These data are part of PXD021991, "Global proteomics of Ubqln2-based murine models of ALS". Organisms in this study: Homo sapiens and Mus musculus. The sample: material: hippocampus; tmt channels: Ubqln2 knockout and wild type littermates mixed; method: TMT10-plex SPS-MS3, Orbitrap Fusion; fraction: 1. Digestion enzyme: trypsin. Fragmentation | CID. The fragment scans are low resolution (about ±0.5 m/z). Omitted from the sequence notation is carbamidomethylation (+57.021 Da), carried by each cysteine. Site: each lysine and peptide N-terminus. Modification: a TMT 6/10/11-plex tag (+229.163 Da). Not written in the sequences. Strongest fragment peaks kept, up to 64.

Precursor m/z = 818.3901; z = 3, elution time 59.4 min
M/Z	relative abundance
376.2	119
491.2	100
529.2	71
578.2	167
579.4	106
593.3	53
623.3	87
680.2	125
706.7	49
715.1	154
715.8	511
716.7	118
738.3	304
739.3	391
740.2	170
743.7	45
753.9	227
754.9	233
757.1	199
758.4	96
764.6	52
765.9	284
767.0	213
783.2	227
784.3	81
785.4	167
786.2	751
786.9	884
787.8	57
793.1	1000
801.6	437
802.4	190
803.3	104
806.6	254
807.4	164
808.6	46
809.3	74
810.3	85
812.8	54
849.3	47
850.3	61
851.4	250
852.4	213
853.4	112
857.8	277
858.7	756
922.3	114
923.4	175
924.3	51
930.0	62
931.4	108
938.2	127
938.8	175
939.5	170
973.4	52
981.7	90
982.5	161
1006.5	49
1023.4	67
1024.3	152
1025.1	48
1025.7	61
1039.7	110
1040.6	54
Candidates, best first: unassigned
Measured neutral mass: 2452.148 Da